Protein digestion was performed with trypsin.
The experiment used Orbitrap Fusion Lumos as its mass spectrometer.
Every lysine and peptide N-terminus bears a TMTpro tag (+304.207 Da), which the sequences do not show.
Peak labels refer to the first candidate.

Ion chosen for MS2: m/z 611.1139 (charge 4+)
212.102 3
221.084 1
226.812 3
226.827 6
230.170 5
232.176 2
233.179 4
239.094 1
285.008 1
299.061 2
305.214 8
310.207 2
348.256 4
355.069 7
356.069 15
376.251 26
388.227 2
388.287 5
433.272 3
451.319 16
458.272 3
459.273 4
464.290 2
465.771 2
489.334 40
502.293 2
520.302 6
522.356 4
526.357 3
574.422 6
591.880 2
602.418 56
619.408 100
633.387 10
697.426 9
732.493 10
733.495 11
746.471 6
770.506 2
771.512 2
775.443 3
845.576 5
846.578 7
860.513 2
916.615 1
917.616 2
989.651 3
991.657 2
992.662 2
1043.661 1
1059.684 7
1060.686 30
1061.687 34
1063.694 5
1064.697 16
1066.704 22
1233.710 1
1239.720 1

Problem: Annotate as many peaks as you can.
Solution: y1 451.319, y2 522.356, y3 619.408, y3(2+) 310.207, y4(2+) 526.357, y5(2+) 591.880, y7(2+) 697.426, b1 433.272, b2 520.302, b3 633.387, b4 746.471, b5 860.513, b2-H2O 502.293, int(PNMK) 775.443, cleaved tag 305.214

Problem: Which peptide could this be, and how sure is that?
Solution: QSLLNSTPNMKPAK
Assignment confidence: 0.99
Could also be: n/a

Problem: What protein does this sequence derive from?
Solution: Cell wall-binding protein associated metalloendopeptidase (Bd0398, Q6MQR2), residues 200 to 213.

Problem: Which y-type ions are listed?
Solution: y1, y2, y3, y4, y5 and y7.